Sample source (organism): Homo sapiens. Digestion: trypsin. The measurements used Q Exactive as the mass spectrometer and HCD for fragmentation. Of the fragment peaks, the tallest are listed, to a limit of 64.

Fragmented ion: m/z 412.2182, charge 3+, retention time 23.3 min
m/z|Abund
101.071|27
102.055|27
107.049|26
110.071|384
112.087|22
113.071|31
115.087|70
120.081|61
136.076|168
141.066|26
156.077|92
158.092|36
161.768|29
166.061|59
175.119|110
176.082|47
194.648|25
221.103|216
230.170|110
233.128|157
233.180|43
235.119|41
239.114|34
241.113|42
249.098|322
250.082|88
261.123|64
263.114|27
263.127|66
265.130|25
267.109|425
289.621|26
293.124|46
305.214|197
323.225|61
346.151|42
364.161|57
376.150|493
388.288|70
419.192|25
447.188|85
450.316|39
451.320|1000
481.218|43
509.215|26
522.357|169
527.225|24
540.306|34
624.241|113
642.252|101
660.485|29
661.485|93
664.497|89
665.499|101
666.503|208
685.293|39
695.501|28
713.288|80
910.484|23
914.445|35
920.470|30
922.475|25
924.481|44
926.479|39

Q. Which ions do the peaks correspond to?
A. 451.320: y1 +K(+304.21) | 522.357: y2 +A | 267.109: b2 +EH | 364.161: b3 +P | 527.225: b4 +Y | 642.252: b5 +D | 713.288: b6 +A | 249.098: b2-H2O | 346.151: b3-H2O | 509.215: b4-H2O | 624.241: b5-H2O | 102.055: a1 | 239.114: a2 | 685.293: a6 | 233.128: internal-PY-CO | 235.119: internal-HP | 261.123: internal-PY | 376.150: internal-PYD | 447.188: internal-PYDA | 110.071: imm. H | 136.076: imm. Y | 305.214: cleaved tag

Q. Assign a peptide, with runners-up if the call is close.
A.
* EHPYDAAK(+304.21), probability 0.99

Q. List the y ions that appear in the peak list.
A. y1 and y2.